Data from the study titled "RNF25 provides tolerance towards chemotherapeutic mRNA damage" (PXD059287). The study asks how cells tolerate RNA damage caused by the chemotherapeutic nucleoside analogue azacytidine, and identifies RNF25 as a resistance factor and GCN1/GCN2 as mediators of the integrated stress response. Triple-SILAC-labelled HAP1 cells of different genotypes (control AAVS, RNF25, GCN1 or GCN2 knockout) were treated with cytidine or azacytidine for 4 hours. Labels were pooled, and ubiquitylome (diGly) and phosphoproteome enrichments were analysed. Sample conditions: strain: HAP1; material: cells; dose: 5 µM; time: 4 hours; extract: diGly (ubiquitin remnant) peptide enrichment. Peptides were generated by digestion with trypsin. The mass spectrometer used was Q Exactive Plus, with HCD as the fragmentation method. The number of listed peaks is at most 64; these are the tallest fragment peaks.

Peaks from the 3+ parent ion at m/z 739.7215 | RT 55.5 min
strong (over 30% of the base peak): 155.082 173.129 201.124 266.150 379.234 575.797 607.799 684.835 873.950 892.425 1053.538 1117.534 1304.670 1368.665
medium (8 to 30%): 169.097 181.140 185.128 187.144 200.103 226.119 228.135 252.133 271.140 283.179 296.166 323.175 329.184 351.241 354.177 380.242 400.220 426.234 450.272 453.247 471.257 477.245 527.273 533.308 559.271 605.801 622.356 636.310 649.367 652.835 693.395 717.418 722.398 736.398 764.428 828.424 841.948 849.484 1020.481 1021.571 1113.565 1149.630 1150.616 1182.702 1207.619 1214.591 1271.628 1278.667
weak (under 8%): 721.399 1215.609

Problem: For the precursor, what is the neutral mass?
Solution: Applying (m/z − 1.00728) × 3 yields 2216.143 Da.

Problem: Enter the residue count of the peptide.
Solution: It has 22 residues.

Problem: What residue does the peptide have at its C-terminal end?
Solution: Arginine (R)

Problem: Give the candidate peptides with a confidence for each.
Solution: TVQAAPPALPGPPGAPVNM(ox)YSR(+10) (0.99)

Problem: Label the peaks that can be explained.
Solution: {"155.08": "internal-PG", "169.10": "internal-AP", "173.13": "a2", "185.13": "y1", "200.10": "internal-QA", "201.12": "b2", "226.12": "internal-PGA", "228.14": "internal-VQ", "252.13": "internal-PGP", "266.15": "internal-APP", "271.14": "internal-QAA", "323.18": "internal-PPGA", "329.18": "b3", "379.23": "internal-PPAL", "400.22": "b4", "453.25": "b5-H2O", "471.26": "b5", "477.25": "internal-PGPPGA", "527.27": "y10-CH4SO^2", "533.31": "internal-PPALPG", "559.27": "y10^2", "575.80": "y11-CH4SO^2", "607.80": "y11^2", "636.31": "y12^2", "652.84": "y13-CH4SO^2", "684.84": "y13^2", "736.40": "b8", "828.42": "y7-CH4SO", "841.95": "y17-CH4SO^2", "849.48": "b9", "873.95": "y17^2", "892.43": "y7", "1020.48": "y9", "1053.54": "y10-CH4SO", "1117.53": "y10", "1207.62": "y12-CH4SO", "1214.59": "y11", "1304.67": "y13-CH4SO", "1368.67": "y13"}

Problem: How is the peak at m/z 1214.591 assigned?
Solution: Peak at m/z 1214.591, assigned y11: the last 11 residues (PPGAPVNMYSR), charge 1+.

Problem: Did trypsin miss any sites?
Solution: Missed sites: 0.

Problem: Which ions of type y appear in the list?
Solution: y1, y7, y9, y10, y11, y12, y13 and y17.